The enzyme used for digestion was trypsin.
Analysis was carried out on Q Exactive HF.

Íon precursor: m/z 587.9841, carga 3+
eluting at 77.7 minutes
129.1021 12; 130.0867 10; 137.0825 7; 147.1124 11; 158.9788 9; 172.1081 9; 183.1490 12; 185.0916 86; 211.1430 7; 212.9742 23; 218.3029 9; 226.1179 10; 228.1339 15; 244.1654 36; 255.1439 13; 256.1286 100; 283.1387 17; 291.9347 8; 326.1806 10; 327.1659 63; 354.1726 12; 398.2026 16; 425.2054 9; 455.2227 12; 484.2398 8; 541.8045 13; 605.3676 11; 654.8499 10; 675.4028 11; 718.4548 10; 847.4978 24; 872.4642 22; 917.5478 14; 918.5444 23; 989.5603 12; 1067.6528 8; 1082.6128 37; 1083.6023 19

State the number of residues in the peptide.
Peptide length = 19 residues.

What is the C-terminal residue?
K, lysine.

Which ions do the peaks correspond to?
147.11 y(1), 244.17 y(2), 872.46 y(8), 1082.61 y(10), 541.80 y(10)^2+, 185.09 b(2), 256.13 b(3), 327.17 b(4), 398.20 b(5), 455.22 b(6), 129.10 y(1)-18, 130.09 y(1)-17, 228.13 a(3), 183.15 internal-PL-28, 211.14 internal-PL, 226.12 internal-AGP, 283.14 internal-AGPG, 484.24 internal-PLSAD

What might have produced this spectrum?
{"(ac)-AAAAAGPGAPLSADELLPK": 0.99}

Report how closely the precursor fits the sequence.
A theoretical m/z of 587.9842 puts the error at -0.2 ppm.

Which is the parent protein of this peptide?
Mitochondrial import receptor subunit TOM22 homolog (TOMM22, A6QPI6), residues 2 to 20.